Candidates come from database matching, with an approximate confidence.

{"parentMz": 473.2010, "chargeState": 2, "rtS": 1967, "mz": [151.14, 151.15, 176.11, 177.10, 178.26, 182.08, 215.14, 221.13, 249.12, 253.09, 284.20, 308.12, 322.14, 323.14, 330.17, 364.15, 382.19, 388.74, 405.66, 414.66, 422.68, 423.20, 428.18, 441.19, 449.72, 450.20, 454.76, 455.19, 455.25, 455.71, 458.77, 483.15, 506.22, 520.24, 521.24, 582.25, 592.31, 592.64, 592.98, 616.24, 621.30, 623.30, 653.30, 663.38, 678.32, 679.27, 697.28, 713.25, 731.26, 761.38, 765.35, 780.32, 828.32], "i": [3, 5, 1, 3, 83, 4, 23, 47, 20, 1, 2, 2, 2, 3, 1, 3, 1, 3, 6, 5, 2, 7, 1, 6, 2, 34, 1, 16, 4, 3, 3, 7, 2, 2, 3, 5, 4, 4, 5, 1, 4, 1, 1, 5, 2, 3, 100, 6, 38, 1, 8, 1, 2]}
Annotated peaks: y2 +PV 215.14, y3 +D 330.17, y5 +DH 582.25, y6 +D 697.28, y7++ +F 422.68, b2 +TF 249.12, b3 +D 364.15, b5 +DH 616.24, b6 +D 731.26, b7 +P 828.32, b7++ 414.66, y6-H2O 679.27, b6-H2O 713.25, b7-H2O++ 405.66, a2 221.13, internal-DH 253.09, internal-DDHD 483.15
Ranked matches:
1. TFDDHDPV	0.99
Modifications: none
Calculated monoisotopic mass: 944.3876 Da
Error: -0.1 ppm
Share of listed intensity explained: 53%
Bonds covered: 6 of 7
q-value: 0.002
Stretches of unproven order: D4-H5

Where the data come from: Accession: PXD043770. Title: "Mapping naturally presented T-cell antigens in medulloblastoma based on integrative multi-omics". The biological source of the sample is Homo sapiens. The sample: material: brain tumor tissue; clinical group: medulloblastoma; extract: HLA class I immunoprecipitation (W6/32). The peptides under study were measured in the absence of a protease digestion step. Measured on Orbitrap Fusion Lumos (CID).